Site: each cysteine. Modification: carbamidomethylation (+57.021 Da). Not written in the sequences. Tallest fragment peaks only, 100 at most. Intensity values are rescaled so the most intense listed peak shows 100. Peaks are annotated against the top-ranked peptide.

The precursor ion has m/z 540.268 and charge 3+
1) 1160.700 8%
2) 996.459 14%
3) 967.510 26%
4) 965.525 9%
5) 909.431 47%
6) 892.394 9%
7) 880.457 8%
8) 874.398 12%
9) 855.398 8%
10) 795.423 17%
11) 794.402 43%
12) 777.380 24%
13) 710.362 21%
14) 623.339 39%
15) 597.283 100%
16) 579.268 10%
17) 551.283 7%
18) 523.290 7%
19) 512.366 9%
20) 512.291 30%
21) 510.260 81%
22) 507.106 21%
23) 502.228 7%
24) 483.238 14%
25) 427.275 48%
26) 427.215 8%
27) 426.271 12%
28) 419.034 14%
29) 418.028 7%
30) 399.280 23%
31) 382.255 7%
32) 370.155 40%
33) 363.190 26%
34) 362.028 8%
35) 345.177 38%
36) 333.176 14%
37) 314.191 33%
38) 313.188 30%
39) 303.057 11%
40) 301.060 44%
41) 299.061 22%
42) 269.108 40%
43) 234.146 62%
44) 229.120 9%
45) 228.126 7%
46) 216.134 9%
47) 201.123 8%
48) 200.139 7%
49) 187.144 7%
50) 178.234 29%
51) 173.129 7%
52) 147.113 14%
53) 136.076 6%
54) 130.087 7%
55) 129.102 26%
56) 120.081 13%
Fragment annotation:
147.113,y1+
234.146,y2+
363.190,y3+
510.260,y4+
623.339,y5+
794.402,y7+
909.431,y8+
269.108,b2+
370.155,b3+
483.238,b4+
597.283,b5+
710.362,b6+
996.459,b9+
129.102,y1-H2O+
130.087,y1-NH3+
216.134,y2-H2O+
345.177,y3-H2O+
777.380,y7-NH3+
892.394,y8-NH3+
579.268,b5-H2O+
201.123,int(LD-CO)
229.120,int(LD)
120.081,immonium F
Match: MHTINLDGNLFESK
P(correct): 0.99
Calculated monoisotopic mass: 1617.7821 Da; Matched intensity: 57%; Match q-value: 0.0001

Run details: Species in the dataset: Spodoptera frugiperda and Trichoplusia ni. Proteolytic enzyme: trypsin. Fragments with a clear isotope pattern were recalculated as singly charged ions.